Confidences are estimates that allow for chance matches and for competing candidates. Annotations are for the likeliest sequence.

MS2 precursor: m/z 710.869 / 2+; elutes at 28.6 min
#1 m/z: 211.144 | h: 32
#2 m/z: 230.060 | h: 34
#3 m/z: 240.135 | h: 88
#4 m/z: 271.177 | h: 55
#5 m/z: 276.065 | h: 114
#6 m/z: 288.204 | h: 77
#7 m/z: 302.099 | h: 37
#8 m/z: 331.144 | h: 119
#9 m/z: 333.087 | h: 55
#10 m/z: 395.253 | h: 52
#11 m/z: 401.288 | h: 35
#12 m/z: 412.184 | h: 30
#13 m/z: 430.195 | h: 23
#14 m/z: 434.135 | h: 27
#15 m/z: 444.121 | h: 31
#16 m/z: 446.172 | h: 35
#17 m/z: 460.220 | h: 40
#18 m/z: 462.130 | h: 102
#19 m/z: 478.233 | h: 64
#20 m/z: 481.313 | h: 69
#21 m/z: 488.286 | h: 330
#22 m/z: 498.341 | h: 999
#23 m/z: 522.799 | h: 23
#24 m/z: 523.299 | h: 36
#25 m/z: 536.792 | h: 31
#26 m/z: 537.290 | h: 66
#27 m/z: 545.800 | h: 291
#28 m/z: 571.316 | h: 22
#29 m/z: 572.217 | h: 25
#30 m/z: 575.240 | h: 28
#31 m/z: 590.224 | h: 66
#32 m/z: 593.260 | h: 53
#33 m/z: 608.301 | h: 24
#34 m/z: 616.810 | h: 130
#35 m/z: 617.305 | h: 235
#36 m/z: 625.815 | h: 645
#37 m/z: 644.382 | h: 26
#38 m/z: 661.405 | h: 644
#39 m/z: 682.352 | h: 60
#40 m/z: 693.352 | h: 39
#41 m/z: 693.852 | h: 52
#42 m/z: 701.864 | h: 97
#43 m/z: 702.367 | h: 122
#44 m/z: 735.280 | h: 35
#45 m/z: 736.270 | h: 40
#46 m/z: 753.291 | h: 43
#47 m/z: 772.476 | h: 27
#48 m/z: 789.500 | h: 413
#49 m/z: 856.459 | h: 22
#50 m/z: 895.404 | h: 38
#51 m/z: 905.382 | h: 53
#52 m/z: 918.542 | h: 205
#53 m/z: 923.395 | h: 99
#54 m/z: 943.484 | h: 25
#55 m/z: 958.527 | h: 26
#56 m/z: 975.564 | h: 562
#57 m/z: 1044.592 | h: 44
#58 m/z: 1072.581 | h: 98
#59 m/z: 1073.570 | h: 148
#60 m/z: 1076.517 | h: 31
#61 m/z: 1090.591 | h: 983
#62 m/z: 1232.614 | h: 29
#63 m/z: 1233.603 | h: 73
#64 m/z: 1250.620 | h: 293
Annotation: int(PI) at 211.144; y2-NH3 at 271.177; int(C[Carbamidomethyl]N[Deamidated]) at 276.065; y2 at 288.204; int(N[Deamidated]GE) at 302.099; b3 at 331.144; int(C[Carbamidomethyl]N[Deamidated]G) at 333.087; y6++ at 395.253; y3 at 401.288; int(N[Deamidated]GEK) at 430.195; b4 at 446.172; int(C[Carbamidomethyl]N[Deamidated]GE) at 462.130; int(GEKY) at 478.233; y4-NH3 at 481.313; y8++ at 488.286; y4 at 498.341; y9-H2O++ at 536.792; y9-NH3++ at 537.290; y9++ at 545.800; y10-H2O++ at 616.810; y10-NH3++ at 617.305; y10++ at 625.815; y5-NH3 at 644.382; y5 at 661.405; y11++ at 682.352; p-H2O++ at 701.864; p-H2O++ isotope at 702.367; y6-NH3 at 772.476; y6 at 789.500; a8 at 895.404; b8-H2O at 905.382; y7 at 918.542; b8 at 923.395; y8 at 975.564; y9-H2O at 1072.581; y9-NH3 at 1073.570; y9 at 1090.591; y10-H2O at 1232.614; y10-NH3 at 1233.603; y10 at 1250.620
Top candidate: GLC[Carbamidomethyl]N[Deamidated]GEKYPILR
Certainty: almost certain
PTMs: carbamidomethylation on C3 and deamidation on N4
Molecular formula: C62H101N17O19S
Calculated monoisotopic mass: 1419.7180 Da
Intensity explained: 90%
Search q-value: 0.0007
Neutral mass: 1419.723 Da
Residues the ladder does not order: L11-R12

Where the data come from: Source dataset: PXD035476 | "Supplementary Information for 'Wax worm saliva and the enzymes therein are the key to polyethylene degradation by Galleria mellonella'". Sample organism: Galleria mellonella. Sample details: material: saliva; time: larva; medium: beeswax. Peptides were produced with trypsin as the protease. Spectra from Q Exactive HF.